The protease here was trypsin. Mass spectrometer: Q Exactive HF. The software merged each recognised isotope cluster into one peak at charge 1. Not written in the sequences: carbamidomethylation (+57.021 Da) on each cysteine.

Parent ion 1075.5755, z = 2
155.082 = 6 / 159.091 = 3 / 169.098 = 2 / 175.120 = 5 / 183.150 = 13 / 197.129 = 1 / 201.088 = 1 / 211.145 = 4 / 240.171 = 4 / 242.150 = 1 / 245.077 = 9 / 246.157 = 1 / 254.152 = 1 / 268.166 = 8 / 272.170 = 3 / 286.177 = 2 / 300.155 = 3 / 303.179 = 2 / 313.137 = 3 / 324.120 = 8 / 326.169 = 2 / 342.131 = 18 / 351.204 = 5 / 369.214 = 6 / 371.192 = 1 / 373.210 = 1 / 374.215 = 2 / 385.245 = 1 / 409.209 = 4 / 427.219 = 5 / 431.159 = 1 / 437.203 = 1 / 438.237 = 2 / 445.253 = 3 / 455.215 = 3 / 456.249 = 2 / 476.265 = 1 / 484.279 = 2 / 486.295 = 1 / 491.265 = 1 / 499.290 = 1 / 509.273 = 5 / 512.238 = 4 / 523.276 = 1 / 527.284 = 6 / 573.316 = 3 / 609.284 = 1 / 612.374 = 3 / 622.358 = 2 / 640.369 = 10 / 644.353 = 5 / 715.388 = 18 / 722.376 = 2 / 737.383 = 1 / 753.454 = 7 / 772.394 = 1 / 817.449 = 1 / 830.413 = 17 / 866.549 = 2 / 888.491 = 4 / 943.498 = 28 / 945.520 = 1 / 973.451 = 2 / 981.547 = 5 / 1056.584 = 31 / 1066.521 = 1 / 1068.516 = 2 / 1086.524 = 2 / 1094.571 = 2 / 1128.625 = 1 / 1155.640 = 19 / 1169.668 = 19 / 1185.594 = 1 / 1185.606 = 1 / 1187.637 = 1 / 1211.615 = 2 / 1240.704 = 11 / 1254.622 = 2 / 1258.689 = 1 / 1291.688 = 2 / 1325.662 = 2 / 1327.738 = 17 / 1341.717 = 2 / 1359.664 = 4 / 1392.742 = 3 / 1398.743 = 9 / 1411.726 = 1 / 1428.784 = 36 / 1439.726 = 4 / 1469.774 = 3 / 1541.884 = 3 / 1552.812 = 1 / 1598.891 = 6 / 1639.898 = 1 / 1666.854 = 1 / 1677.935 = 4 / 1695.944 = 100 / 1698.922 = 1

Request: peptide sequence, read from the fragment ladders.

The precursor at m/z 1075.5755 with charge 2+ has a neutral mass of 2149.136 Da.

In the y series, reading runs from the C-terminus and begins at water plus a proton (19.018):
y1 175.120: +156.102 = R
y2 246.157: +71.037 = A
y3 303.179: +57.022 = G
y4 374.215: +71.036 = A
y5 445.253: +71.038 = A
y6 573.316: +128.063 = Q
y7 644.353: +71.037 = A
y8 715.388: +71.035 = A
y9 830.413: +115.025 = D
y10 943.498: +113.085 = L/I
y11 1056.584: +113.086 = L/I
y12 1169.668: +113.084 = L/I
y13 1240.704: +71.036 = A
y14 1327.738: +87.034 = S
y15 1428.784: +101.046 = T
y17 1598.891: +170.107 = a gap that fits A + V, or G + L/I (order open)
y18 1695.944: +97.053 = P
From the end of the y ladder to the whole peptide (MH+): 454.20 = a gap of unknown composition

b series | from N-terminus | start H+ (1.007):
b2 245.077: +244.070 = a gap that fits D + E, or M(+15.99) + P (order open)
b3 342.131: +97.054 = P
b4 455.215: +113.084 = L/I
b6 609.284: +154.069 = a gap that fits G + P (order open)
b7 722.376: +113.092 = L/I
b(n) 1094.571: +372.195 = a gap of unknown composition

From b 609.284, y 1598.891 and the neutral mass: 57.02 = G

That gives [244.070 Da]PLPGLTSALLLDAAQAAGAR; these steps do not settle the rest. L is written for L/I.

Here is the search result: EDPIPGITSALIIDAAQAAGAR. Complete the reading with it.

244.070 Da is ED, whose residues add up to 244.070.
Peptide mass: 2149.138 Da (calculated).

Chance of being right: 99%
Peak labels:
- 155.082: int(PG)
- 175.120: y1
- 183.150: int(PI-CO)
- 211.145: int(PI)
- 245.077: b2
- 246.157: y2
- 268.166: int(IPG)
- 300.155: int(IDA)
- 303.179: y3
- 324.120: b3-H2O
- 326.169: int(DPI)
- 342.131: b3
- 369.214: int(PGIT)
- 371.192: int(IDAA)
- 373.210: int(ITSA)
- 374.215: y4
- 385.245: int(SALI)
- 427.219: a4
- 437.203: b4-H2O
- 445.253: y5
- 455.215: b4
- 456.249: int(PGITS)
- 527.284: int(PGITSA)
- 573.316: y6
- 609.284: b6
- 644.353: y7
- 715.388: y8
- 722.376: b7
- 830.413: y9
- 943.498: y10
- 1056.584: y11
- 1094.571: b11
- 1169.668: y12
- 1240.704: y13
- 1327.738: y14
- 1428.784: y15
- 1598.891: y17
- 1677.935: y18-H2O
- 1695.944: y18